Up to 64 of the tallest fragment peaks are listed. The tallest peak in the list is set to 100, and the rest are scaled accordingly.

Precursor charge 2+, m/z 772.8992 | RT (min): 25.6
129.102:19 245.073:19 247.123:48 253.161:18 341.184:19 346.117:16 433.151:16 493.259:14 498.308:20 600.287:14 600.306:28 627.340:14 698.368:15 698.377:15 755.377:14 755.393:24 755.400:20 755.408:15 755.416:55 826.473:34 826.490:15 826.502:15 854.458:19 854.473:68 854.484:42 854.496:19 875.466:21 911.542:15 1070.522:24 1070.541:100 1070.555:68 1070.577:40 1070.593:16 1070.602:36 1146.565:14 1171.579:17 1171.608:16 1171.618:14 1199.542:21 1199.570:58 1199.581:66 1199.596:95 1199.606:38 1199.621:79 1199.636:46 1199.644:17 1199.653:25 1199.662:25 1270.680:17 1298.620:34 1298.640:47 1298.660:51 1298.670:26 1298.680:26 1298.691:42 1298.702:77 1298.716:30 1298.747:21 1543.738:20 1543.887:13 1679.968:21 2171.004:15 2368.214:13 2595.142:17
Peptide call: IRLDEAGVTDEVLD (confidence 0.50); or LRLDEAGVTDEVLD (confidence 0.50)
The I/L forms fit the peaks equally well.
Observed mass: 1543.784 Da
Identified fragments, assuming the first:
247.12  y2
498.31  b4
627.34  b5
698.38  b6
755.41  b7
854.47  b8
1070.54  b10
1199.60  b11
600.31  b11++
1298.66  b12
253.16  b2-NH3
826.47  a8
1171.61  a11
1270.68  a12

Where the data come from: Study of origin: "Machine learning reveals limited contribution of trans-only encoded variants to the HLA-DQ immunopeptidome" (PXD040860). organism=Homo sapiens. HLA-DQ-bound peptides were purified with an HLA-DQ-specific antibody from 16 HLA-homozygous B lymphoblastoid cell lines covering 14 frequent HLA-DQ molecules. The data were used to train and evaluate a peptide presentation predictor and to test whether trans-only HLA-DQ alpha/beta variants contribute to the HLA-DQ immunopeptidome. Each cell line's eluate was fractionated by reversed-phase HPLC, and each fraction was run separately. Recorded for this sample: run type: fraction series; strain: IHW09063; material: HLA-homozygous B lymphoblastoid cells; medium: RPMI with 15% fetal bovine serum and sodium pyruvate; extract: HLA-DQ-bound peptides (SPVL3 antibody affinity eluate); fraction: RP-HPLC fraction 21. No protease digestion was performed before the peptides were measured. Spectra were acquired on TripleTOF 5600.